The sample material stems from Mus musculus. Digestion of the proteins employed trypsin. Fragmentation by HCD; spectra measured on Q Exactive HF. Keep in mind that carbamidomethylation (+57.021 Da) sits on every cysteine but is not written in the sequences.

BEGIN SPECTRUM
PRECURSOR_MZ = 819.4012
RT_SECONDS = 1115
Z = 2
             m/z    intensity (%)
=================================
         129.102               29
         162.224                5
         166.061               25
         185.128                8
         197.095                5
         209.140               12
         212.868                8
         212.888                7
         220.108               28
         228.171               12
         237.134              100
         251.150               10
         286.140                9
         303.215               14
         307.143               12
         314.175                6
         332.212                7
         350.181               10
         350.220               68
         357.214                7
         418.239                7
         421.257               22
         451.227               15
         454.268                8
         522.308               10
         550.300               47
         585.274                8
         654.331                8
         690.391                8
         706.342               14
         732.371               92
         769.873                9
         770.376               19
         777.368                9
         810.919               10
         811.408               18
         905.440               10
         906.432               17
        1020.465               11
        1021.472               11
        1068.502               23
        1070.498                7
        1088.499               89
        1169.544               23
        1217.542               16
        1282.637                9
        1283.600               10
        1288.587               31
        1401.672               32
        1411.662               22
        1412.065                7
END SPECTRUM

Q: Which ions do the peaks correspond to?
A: 307.14 -> y2 +CK, 732.37 -> y6, 1088.50 -> y10, 1217.54 -> y11 +E, 1288.59 -> y12 +A, 1401.67 -> y13 +L, 769.87 -> y14++ +H, 237.13 -> b2 +VH, 350.22 -> b3 +L, 421.26 -> b4 +A, 550.30 -> b5 +E, 906.43 -> b9, 129.10 -> y1-H2O, 1070.50 -> y10-H2O, 332.21 -> b3-H2O, 209.14 -> a2, 522.31 -> a5, 185.13 -> internal LA, 251.15 -> internal HL, 451.23 -> internal HLAE

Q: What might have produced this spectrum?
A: VHLAEPSGDPAKECK
Confidence: 99%
Further peaks fit a co-eluting peptide: VKELTYQTEEDRK/2 at m/z 819.92, with 228.17 -> b2, 303.22 -> y2, 357.21 -> b3, 418.24 -> y3, 905.44 -> y7, 1068.50 -> y8, 1169.54 -> y9, 1282.64 -> y10